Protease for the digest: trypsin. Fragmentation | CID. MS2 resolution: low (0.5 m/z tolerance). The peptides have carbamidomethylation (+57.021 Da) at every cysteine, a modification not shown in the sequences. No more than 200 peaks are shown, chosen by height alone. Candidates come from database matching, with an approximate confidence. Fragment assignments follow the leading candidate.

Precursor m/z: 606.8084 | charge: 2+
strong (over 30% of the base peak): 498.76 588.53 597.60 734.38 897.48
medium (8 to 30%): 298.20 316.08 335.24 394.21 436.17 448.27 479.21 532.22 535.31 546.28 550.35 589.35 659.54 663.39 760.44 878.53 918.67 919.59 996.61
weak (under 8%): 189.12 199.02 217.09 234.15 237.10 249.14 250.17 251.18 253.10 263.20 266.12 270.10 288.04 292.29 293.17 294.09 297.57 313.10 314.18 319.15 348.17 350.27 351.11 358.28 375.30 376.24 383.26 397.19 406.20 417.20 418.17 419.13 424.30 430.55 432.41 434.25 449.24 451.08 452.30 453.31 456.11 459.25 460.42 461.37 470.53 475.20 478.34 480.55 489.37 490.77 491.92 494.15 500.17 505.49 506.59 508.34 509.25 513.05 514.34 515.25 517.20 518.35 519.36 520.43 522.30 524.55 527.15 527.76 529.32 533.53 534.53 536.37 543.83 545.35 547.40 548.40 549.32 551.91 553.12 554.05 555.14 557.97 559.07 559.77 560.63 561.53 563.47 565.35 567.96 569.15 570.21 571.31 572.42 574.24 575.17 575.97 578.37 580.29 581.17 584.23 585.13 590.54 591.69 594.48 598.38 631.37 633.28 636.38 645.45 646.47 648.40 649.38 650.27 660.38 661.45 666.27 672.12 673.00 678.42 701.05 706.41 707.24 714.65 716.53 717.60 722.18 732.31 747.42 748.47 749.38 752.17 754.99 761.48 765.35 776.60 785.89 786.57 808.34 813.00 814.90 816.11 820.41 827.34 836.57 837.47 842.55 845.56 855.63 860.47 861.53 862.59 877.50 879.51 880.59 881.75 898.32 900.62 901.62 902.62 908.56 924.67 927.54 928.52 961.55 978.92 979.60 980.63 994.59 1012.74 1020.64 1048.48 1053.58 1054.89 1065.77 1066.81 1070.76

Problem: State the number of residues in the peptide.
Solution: Length: 11 residues.

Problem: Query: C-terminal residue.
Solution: Lysine (K)

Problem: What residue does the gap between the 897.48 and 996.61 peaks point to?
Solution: Gap: 99.13 | Match: valine (V) | Residue mass: 99.07

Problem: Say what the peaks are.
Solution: {"234.15": "y2+", "335.24": "y3+", "448.27": "y4+", "535.31": "y5+", "663.39": "y6+", "734.38": "y7+", "897.48": "y8+", "996.61": "y9+", "498.76": "y9++", "316.08": "b3+", "479.21": "b4+", "550.35": "b5+", "678.42": "b6+", "765.35": "b7+", "878.53": "b8+", "199.02": "b2-H2O+", "298.20": "b3-H2O+", "532.22": "b5-H2O+", "747.42": "b7-H2O+", "860.47": "b8-H2O+", "961.55": "b9-H2O+", "597.60": "precursor-H2O++", "536.37": "y5+ isotope", "861.53": "b8-H2O+ isotope", "898.32": "y8+ isotope"}

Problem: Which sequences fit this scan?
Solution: DTVYAQSLTSK
How sure: confident

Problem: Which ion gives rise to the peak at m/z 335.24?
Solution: m/z 335.24 is assigned as y3+, that is, the last 3 residues (TSK), charge 1+.

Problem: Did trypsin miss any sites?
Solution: It has none.

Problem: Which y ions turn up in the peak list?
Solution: y2, y3, y4, y5, y6, y7, y8 and y9.